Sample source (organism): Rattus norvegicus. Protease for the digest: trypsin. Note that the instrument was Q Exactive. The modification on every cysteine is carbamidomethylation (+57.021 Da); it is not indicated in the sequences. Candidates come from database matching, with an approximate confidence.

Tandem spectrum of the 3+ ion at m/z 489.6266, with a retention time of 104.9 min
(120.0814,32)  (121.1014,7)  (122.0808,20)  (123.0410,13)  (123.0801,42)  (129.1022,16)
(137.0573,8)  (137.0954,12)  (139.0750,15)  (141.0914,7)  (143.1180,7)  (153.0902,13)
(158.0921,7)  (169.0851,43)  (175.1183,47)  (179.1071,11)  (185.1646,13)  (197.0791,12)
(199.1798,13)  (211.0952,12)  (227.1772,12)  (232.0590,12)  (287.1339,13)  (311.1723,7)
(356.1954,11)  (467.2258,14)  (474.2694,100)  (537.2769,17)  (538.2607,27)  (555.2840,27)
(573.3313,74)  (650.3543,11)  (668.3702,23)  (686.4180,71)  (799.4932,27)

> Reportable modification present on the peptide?
None.

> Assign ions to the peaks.
158.09 [y_1-NH3], 175.12 [y_1], 287.13 [y_2-NH3], 356.20 [b_4], 467.23 [b_5-NH3], 474.27 [y_4], 537.28 [b_6-H2O], 538.26 [b_6-NH3], 555.28 [b_6], 573.33 [y_5], 650.35 [b_7-H2O], 668.37 [b_7], 686.42 [y_6], 799.49 [y_7]

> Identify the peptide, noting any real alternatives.
  QAGVQALILVGLER (confident)

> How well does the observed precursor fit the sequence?
By calculation the m/z is 489.6278, which means an error of -2.5 ppm.

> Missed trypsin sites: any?
No, none.